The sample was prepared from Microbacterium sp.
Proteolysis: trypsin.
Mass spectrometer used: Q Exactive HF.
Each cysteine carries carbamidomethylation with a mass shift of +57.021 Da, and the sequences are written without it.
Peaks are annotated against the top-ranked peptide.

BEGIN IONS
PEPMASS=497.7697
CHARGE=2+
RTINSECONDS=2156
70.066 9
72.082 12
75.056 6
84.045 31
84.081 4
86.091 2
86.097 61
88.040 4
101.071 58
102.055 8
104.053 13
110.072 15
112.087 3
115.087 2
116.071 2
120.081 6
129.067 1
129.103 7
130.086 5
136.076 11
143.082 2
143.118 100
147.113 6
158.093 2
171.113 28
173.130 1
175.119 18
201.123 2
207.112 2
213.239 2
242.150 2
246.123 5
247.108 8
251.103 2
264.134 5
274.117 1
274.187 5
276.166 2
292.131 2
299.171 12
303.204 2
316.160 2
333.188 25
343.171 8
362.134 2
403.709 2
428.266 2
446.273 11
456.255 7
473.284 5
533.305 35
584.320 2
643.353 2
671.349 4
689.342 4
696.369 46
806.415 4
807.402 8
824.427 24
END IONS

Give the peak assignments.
{"175.119": "y1 +R", "276.166": "y2 +T", "333.188": "y3 +G", "446.273": "y4 +L", "533.305": "y5 +S", "696.369": "y6 +Y", "824.427": "y7 +Q", "171.113": "b2 +GI", "299.171": "b3 +Q", "158.093": "y1-NH3", "316.160": "y3-NH3", "428.266": "y4-H2O", "806.415": "y7-H2O", "807.402": "y7-NH3", "403.709": "y7-H2O²⁺", "143.118": "a2", "173.130": "internal SL-CO", "201.123": "internal SL", "242.150": "internal IQ", "251.103": "internal YS", "264.134": "internal QY-CO", "292.131": "internal QY", "84.045": "imm(Q-NH3)", "86.097": "imm(L/I)", "101.071": "imm(Q)", "112.087": "imm(R-NH3)", "136.076": "imm(Y)"}

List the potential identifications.
GIQYSLGTR
Est. probability: 99%
Competing matches: -

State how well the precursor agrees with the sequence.
The deviation from the calculated m/z of 497.7694 is +0.5 ppm.

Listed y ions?
y1, y2, y3, y4, y5, y6 and y7.

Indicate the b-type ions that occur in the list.
b2 and b3.

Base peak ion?
m/z 143.118 represents a2, namely the first 2 residues (GI), charge 1+, minus CO.